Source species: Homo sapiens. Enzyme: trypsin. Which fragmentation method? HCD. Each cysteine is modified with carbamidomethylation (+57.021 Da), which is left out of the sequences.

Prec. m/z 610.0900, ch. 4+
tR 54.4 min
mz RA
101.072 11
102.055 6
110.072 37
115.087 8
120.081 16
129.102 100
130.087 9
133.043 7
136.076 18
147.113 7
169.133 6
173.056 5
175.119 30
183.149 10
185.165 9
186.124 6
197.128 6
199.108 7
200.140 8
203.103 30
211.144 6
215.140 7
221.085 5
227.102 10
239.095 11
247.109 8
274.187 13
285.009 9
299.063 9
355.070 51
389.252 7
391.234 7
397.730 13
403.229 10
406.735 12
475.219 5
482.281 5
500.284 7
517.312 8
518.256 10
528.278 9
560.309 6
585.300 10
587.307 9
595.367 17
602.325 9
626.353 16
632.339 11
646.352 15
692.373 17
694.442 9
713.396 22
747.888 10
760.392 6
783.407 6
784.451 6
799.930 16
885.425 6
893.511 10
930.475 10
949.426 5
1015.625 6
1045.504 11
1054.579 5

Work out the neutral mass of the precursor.
2436.331 Da, calculated as (m/z − 1.00728) × 4.

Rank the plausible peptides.
LREEGKVIEPLKDFHKDEVR [0.90]

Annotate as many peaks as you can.
imm E: 102.055
imm H: 110.072
imm F: 120.081
y_1: 175.119
y_2: 274.187
b_7-H2O++: 397.730
y_3: 403.229
b_7++: 406.735
a_4: 500.284
y_4: 518.256
b_4: 528.278
b_5: 585.300
y_9++: 587.307
y_5: 646.352
y_11++: 692.373
b_6: 713.396
y_12-H2O++: 747.888
y_6: 783.407
y_7: 930.475
y_8: 1045.504
b_9: 1054.579

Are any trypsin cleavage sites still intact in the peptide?
Yes: after R2, K6, K12 and K16 (4 in all).

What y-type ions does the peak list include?
y1, y2, y3, y4, y5, y6, y7, y8, y9 and y11.

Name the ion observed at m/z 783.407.
The peak at m/z 783.407 is the ion y_6, which here means the last 6 residues (HKDEVR), charge 1+.

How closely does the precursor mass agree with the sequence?
We calculate m/z 610.0854, so the error is +7.5 ppm.